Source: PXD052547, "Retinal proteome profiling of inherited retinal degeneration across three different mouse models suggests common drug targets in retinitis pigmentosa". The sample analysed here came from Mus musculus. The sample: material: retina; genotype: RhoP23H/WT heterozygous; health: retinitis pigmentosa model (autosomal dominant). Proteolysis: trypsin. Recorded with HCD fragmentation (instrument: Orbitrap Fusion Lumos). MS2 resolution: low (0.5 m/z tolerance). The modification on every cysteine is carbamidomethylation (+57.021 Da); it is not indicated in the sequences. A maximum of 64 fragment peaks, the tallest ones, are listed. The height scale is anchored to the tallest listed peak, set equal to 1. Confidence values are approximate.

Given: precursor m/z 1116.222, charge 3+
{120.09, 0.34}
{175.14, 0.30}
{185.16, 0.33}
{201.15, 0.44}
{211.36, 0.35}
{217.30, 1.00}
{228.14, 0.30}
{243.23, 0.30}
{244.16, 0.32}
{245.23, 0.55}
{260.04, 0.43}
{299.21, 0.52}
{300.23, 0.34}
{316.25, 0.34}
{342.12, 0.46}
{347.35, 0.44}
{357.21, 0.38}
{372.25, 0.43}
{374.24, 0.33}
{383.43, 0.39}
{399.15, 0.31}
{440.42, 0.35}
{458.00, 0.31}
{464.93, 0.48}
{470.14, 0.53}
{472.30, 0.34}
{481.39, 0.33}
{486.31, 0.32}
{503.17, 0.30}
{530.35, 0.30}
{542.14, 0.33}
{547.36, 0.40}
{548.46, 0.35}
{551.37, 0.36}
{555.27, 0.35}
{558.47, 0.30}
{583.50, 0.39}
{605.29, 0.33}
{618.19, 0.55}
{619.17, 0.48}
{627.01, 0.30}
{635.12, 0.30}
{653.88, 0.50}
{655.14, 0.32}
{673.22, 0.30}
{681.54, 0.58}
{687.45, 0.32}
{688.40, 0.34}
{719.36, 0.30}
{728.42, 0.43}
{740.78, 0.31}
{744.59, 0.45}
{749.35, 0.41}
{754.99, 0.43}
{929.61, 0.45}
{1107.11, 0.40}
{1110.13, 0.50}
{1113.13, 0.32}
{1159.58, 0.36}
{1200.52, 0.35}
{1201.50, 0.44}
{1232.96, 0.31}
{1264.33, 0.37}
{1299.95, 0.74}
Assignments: 260.04 = y2+ +LK; 347.35 = y3+ +S; 547.36 = y5+ +LS; 929.61 = y9+; 245.23 = b2+ +MI; 374.24 = b3+ +E; 503.17 = b4+ +E; 618.19 = b5+ +D; 719.36 = b6+ +T; 243.23 = y2-NH3+; 530.35 = y5-NH3+; 228.14 = b2-NH3+; 217.30 = a2+; 1200.52 = y12+ or b22-H2O++
Match: MIEEDTEEEEDKASVLGQLASLPGLDLSSLK
Posterior probability: 90%
Mods: none
Theoretical neutral mass: 3345.6385 Da
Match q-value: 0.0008
Neutral mass: 3345.644 Da
Stretches of unproven order: M1-I2, E7-L22, P23-D26, L27-S28, L30-K31